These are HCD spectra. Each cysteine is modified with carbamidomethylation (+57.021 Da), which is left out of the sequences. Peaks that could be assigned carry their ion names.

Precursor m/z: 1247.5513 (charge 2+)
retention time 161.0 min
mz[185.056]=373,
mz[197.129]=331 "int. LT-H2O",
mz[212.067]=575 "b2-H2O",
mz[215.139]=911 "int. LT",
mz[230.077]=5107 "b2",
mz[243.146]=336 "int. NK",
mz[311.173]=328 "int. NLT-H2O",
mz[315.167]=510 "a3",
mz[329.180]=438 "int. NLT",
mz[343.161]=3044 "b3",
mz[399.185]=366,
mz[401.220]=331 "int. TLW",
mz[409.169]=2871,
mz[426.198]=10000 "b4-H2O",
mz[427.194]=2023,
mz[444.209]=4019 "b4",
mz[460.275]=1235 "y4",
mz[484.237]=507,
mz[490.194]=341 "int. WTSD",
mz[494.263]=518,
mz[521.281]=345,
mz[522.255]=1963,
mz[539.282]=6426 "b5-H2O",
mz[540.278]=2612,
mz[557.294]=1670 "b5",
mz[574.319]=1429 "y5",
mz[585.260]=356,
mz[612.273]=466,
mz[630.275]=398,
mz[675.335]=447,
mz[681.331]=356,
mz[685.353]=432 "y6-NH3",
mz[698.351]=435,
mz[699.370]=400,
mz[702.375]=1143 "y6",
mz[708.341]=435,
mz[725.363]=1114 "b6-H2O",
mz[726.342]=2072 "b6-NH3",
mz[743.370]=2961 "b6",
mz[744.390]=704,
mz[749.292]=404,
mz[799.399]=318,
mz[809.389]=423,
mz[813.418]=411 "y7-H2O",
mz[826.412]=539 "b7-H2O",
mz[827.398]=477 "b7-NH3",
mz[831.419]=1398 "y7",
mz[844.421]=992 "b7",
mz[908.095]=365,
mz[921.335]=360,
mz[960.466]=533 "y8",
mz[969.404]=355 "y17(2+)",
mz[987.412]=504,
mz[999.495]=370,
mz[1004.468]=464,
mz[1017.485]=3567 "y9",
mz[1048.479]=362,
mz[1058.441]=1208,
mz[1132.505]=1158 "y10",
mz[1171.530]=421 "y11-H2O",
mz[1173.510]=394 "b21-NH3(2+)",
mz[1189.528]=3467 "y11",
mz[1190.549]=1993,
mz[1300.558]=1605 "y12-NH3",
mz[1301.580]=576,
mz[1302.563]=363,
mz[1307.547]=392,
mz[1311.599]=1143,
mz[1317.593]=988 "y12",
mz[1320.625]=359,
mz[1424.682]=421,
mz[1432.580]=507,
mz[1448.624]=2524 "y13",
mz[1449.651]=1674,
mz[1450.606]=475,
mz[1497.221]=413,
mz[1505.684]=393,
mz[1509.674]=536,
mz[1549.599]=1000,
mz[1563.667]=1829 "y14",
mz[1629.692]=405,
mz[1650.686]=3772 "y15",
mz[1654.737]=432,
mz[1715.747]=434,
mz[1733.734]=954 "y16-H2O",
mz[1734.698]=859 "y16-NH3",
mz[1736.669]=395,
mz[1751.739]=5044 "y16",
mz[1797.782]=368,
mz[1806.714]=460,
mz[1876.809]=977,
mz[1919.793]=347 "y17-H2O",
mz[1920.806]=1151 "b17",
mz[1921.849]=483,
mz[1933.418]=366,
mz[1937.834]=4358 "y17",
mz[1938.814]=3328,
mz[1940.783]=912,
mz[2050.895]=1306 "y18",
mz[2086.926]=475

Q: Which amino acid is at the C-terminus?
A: L/I, leucine or isoleucine.

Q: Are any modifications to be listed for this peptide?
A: Modifications to report: none.

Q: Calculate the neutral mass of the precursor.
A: Evaluating 2 × (m/z − 1.00728) gives 2493.088 Da.

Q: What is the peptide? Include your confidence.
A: DNLTLWTSDMQGDGEEQNKEAL - 0.90

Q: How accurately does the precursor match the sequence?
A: We calculate m/z 1247.5556, so the error is -3.4 ppm.